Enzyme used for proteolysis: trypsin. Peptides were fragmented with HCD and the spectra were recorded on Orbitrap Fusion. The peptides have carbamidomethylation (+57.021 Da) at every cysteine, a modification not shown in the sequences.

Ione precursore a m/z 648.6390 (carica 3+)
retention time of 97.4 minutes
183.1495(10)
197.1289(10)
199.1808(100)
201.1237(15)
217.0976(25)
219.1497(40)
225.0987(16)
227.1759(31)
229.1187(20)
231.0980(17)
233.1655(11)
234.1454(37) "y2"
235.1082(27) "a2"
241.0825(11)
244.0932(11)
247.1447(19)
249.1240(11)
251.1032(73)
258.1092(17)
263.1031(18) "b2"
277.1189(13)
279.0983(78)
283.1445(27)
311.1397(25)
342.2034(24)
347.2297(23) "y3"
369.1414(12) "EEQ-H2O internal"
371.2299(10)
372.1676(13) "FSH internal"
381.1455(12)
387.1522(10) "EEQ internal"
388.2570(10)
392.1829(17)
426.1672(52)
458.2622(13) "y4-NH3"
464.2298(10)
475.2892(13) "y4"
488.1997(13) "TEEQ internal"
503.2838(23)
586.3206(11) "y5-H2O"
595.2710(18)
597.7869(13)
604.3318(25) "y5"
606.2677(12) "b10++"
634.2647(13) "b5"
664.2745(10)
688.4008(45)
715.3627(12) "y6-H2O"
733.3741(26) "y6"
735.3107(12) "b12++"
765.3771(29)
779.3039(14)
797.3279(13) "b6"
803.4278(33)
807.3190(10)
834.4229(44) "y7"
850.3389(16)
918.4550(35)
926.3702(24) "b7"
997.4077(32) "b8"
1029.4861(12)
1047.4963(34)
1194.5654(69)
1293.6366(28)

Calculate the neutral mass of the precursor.
Evaluating 3 × (m/z − 1.00728) gives 1942.895 Da.

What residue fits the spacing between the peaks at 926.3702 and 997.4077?
Subtraction gives 71.0375, which matches the residue mass of alanine (A) (71.0371).

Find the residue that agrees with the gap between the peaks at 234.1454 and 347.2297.
The interval measures 113.0843 and matches leucine or isoleucine (L/I), residue mass 113.0841.

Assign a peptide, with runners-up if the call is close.
1) FDFSHYEALTEEQLSK (firm, 99%)
Probable co-eluting peptide: ILDYFVFEDDGKDQIK, 3+, precursor 648.99. Ions: 227.1759 b2; 342.2034 b3; 388.2570 y3; 503.2838 y4; 688.4008 y6; 803.4278 y7; 918.4550 y8; 1047.4963 y9; 1194.5654 y10; 1293.6366 y11